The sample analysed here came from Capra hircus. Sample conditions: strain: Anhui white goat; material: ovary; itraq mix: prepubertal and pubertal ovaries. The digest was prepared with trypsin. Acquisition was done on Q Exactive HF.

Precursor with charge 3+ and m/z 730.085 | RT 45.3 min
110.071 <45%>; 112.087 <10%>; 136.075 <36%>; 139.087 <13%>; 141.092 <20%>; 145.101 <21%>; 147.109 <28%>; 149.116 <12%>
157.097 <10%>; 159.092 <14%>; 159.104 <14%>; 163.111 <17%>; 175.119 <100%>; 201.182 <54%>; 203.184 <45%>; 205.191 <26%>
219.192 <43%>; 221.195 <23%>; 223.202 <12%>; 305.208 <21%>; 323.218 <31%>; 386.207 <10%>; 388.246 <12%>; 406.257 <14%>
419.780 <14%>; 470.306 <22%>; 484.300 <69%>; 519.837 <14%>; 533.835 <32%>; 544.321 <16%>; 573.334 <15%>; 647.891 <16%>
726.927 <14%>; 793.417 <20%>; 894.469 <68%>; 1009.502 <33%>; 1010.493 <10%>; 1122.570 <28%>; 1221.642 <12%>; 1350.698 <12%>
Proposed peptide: (itraq8)-TK(itraq8)EVIDTGYGILDR [confident]
Chemical formula: C83[13C]14H162N24[15N]2O30
Theoretical neutral mass: 2187.2361 Da
Protein: Protein canopy homolog 3 (CNPY3, A0A8C2Y2G4)
Position in protein: 75-88
Assignments:
110.071 <45%> <none>; 112.087 <10%> <imm R-17>; 136.075 <36%> <imm Y>; 139.087 <13%> <none>; 141.092 <20%> <none>; 145.101 <21%> <none>; 147.109 <28%> <none>; 149.116 <12%> <none>
157.097 <10%> <none>; 159.092 <14%> <none>; 159.104 <14%> <none>; 163.111 <17%> <none>; 175.119 <100%> <y1>; 201.182 <54%> <none>; 203.184 <45%> <none>; 205.191 <26%> <none>
219.192 <43%> <none>; 221.195 <23%> <none>; 223.202 <12%> <none>; 305.208 <21%> <none>; 323.218 <31%> <none>; 386.207 <10%> <y3-17>; 388.246 <12%> <none>; 406.257 <14%> <b1>
419.780 <14%> <b2(2+)>; 470.306 <22%> <none>; 484.300 <69%> <b3(2+)>; 519.837 <14%> <none>; 533.835 <32%> <b4(2+)>; 544.321 <16%> <none>; 573.334 <15%> <y5>; 647.891 <16%> <b6(2+)>
726.927 <14%> <b8(2+)>; 793.417 <20%> <y7>; 894.469 <68%> <y8>; 1009.502 <33%> <y9>; 1010.493 <10%> <none>; 1122.570 <28%> <y10>; 1221.642 <12%> <y11>; 1350.698 <12%> <y12>